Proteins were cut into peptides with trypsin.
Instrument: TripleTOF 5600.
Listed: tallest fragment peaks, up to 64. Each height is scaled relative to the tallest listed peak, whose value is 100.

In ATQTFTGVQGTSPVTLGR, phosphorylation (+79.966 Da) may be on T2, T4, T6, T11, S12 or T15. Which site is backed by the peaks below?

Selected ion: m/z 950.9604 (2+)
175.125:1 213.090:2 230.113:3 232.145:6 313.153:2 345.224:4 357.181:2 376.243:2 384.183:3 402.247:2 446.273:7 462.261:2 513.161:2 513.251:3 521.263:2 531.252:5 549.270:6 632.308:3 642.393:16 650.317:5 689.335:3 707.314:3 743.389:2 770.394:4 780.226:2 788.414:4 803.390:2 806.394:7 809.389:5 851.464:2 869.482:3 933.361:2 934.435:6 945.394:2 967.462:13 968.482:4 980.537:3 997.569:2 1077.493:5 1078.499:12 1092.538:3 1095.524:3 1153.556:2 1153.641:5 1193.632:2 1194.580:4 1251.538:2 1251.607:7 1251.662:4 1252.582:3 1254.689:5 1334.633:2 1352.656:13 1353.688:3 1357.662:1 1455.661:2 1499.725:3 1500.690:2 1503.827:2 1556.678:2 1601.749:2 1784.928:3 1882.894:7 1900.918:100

The modification sits at S12, so the peptide is ATQTFTGVQGTS(+79.97)PVTLGR. A modification at S12 accounts for y7 at 809.389 and b11 at 1092.538, whereas one at T11 does not. The signal assigned to y4 at 446.273, y6 at 642.393 and b14 at 1455.661 is compatible with S12 and not with T15. b8 at 806.394, y9 at 967.462 and y12 at 1251.607 will fit S12 but will not fit T6.

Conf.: confident
Assignments: y2 232.145; y3 345.224; y4 446.273; y6 642.393; y7 809.389; y9 967.462; y10 1095.524; y11 1194.580; y12 1251.607; y13 1352.656; y14 1499.725; b5 549.270; b6 650.317; b8 806.394; b11 1092.538; b14 1455.661; b15 1556.678; y9-H3PO4 869.482; y10-H2O 1077.493; y10-NH3 1078.499; y12-H3PO4 1153.641; y13-H3PO4 1254.689; y13-H2O 1334.633; b4-H2O 384.183; b5-H2O 531.252; b6-H2O 632.308; b7-H2O 689.335; b14-H3PO4 1357.662; prec 1900.918; internal-TQ 230.113